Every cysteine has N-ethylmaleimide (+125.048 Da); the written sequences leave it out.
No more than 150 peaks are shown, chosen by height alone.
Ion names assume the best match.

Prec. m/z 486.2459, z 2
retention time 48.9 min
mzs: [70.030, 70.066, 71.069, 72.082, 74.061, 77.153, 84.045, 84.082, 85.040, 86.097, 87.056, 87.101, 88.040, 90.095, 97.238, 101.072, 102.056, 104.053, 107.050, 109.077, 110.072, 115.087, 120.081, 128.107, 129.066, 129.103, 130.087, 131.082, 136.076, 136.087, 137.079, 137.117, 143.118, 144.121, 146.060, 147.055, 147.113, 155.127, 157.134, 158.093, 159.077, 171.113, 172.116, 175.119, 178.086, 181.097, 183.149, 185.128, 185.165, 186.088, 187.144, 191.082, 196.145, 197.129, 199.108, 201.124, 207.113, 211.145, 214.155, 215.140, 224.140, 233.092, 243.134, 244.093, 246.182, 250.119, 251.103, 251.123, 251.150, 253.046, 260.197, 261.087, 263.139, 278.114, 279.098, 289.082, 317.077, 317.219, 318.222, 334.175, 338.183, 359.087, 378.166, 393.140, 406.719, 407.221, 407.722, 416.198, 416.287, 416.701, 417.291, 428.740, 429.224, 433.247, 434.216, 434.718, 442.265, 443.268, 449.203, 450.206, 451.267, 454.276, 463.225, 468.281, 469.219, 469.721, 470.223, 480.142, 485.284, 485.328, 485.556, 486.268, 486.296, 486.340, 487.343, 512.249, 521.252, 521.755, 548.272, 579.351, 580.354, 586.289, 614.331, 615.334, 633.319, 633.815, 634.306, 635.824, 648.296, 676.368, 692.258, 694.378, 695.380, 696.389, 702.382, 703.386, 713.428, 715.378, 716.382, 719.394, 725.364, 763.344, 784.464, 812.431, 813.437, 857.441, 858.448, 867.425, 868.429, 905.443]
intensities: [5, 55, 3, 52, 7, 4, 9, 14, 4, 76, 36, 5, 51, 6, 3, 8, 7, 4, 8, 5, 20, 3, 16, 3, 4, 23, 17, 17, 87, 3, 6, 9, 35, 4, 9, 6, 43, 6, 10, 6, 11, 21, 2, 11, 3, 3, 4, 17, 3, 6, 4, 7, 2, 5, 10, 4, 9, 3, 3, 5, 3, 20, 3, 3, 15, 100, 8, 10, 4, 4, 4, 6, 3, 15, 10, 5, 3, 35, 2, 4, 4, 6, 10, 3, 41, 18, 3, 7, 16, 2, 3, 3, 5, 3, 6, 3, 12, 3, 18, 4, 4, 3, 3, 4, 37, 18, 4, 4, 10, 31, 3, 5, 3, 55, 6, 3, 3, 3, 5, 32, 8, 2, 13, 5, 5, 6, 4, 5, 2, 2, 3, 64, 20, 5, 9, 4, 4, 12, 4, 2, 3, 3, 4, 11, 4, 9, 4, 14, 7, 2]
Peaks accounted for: y1 = 147.113; y2 = 246.182; y3 = 317.219; y4 = 416.287; y5 = 579.351; y6 = 694.378; y7 = 857.441; y7(2+) = 429.224; b2 = 278.114; b3 = 393.140; y1-H2O = 129.103; y1-NH3 = 130.087; y6-H2O = 676.368; b2-NH3 = 261.087; a1 = 87.056; a2 = 250.119; internal YVA = 334.175; internal DYV = 378.166; internal YVAV = 433.247; internal DYVA = 449.203; imm. V = 72.082; imm. K-NH3 = 84.082; imm. D = 88.040; imm. Y = 136.076; imm. Y+i = 137.079; a2+i = 251.123; y3+i = 318.222; y4+i = 417.291; internal DYVA+i = 450.206; y5+i = 580.354; y6+i = 695.380; y6+2i = 696.389; y7+i = 858.448
First choice: NYDYVAVK
ID confidence: firm, 99%
Formula: C45H66N10O14 | Theoretical neutral mass: 970.4760 Da | Share of listed intensity explained: 42% | Bond coverage: 7 of 7 | Source protein: Uncharacterized protein, isoform C (Dmel\CG9784, M9PHS8) | Taxon: Drosophila melanogaster

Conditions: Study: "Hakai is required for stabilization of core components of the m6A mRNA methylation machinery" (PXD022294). Derived from Drosophila melanogaster. Experimental condition: strain: S2R+; material: cells; silac mix: Hakai knockdown (heavy) vs lacZ control knockdown (light), forward. Proteins were subjected to digestion with trypsin. The measurements used Q Exactive Plus as the mass spectrometer and HCD for fragmentation.